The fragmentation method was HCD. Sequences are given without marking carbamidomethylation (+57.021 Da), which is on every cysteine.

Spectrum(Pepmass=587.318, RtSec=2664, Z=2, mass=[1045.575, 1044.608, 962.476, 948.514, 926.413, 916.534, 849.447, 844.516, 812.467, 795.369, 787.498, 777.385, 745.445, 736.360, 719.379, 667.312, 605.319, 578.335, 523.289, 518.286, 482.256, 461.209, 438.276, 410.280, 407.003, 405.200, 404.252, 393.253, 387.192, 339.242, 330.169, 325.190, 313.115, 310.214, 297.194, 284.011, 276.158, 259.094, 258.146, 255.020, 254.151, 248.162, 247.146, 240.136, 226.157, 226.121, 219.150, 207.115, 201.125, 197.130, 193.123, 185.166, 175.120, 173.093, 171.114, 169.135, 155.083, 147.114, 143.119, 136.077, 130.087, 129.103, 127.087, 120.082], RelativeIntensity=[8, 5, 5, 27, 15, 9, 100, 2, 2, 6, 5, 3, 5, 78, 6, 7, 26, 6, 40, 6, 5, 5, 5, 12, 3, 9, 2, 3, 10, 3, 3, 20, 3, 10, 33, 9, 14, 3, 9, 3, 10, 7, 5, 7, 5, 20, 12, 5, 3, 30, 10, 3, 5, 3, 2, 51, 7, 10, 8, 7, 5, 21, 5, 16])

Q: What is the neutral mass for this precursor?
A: 1172.621 Da, the result of (m/z minus 1.00728) times 2.

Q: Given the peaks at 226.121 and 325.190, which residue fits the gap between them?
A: gap=99.069; residue=valine (V); residue mass=99.068

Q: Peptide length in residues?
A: A total of 11 residues.

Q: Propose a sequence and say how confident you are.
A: AGPVIMSIEEK
P(correct): 99%

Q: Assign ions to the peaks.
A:
127.087	int GP-CO
129.103	y1-H2O
130.087	y1-NH3
147.114	y1
155.083	int GP
169.135	int PV-CO
197.130	int PV
201.125	int SI
226.121	b3
254.151	int GPV
258.146	y2-H2O
259.094	int EE
276.158	y2
297.194	a4
310.214	int PVI
325.190	b4
330.169	int SIE
387.192	y3-H2O
405.200	y3
410.280	a5
438.276	b5
461.209	int MSIE
518.286	y4
523.289	y9²⁺
605.319	y5
736.360	y6
849.447	y7
948.514	y8
1045.575	y9

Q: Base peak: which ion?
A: You are looking at y7 at m/z 849.447, which corresponds to the last 7 residues (IMSIEEK), charge 1+.

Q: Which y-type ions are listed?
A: y1, y2, y3, y4, y5, y6, y7, y8 and y9.

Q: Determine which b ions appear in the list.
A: b3, b4 and b5.